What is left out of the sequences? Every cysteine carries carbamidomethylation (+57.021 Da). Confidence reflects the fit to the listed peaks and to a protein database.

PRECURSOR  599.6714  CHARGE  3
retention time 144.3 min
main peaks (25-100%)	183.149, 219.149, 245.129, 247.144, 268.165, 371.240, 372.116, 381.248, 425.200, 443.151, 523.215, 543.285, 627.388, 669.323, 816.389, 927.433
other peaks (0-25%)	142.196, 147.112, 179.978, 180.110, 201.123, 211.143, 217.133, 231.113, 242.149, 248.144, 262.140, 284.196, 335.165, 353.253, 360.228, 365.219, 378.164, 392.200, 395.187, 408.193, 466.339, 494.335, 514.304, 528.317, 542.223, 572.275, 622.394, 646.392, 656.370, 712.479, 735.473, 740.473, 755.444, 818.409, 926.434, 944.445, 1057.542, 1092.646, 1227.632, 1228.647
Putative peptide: FVLPIGILQFPFYDK [99%]
Modified residues: none
Elemental formula: C92H133N17O20
Error: +0.6 ppm
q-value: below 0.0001
From protein: Metallopeptidase (B9G79_01765, A0A1Z3N4I4)
Organism: Bdellovibrio bacteriovorus
Order taken from the database: F1-V2, P4-I5
Assignments: 147.112 y1; 183.149 internal LP-CO; 211.143 internal LP; 217.133 internal FP-CO; 219.149 a2; 242.149 internal LQ; 245.129 internal FP; 247.144 b2; 262.140 y2; 268.165 internal PIG; 284.196 internal IGI; 335.165 y5++; 360.228 b3; 381.248 internal LPIG; 408.193 internal PFY; 425.200 y3; 494.335 internal PIGIL; 523.215 internal PFYD; 572.275 y4; 622.394 internal PIGILQ; 627.388 b6; 669.323 y5; 712.479 a7; 740.473 b7; 816.389 y6; 926.434 y7-H2O; 927.433 y7-NH3; 944.445 y7; 1057.542 y8; 1227.632 y10

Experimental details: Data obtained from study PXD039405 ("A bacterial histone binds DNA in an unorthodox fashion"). The digest was prepared with trypsin. Fragmentation method: HCD.